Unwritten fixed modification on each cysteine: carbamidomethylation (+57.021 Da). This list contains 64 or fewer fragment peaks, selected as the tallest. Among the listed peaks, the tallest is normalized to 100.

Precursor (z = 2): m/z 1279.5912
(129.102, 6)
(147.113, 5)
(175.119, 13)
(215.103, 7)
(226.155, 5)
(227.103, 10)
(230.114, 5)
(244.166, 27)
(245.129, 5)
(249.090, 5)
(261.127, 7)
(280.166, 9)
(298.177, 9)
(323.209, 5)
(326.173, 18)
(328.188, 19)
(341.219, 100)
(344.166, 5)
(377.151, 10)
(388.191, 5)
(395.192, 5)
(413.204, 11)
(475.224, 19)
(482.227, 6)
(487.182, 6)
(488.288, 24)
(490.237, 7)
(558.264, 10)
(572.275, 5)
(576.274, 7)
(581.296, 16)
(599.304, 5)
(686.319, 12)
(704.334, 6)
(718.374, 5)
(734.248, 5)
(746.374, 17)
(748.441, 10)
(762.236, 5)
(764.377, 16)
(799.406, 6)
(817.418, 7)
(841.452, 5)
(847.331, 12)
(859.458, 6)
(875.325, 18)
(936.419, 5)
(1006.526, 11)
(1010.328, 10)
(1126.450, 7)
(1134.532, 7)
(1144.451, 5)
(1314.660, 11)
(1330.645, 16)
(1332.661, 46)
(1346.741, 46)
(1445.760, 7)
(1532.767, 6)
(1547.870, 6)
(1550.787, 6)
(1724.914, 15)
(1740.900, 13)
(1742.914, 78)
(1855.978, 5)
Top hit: no reliable match

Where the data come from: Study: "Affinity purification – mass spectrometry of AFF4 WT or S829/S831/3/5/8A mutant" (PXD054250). The sample was obtained from Homo sapiens. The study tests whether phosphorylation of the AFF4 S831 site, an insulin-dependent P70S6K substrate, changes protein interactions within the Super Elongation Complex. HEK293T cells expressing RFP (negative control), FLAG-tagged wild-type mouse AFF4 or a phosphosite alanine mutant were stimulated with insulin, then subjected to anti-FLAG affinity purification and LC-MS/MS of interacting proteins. Sample details: strain: HEK293T; material: cells; treatment: insulin; dose: 100 nM; time: 30 min; extract: anti-FLAG immunoprecipitation. The proteins were cleaved with trypsin. Tandem mass spectra were obtained on Orbitrap Fusion Lumos. Note that fragments of known charge are reported as if singly charged.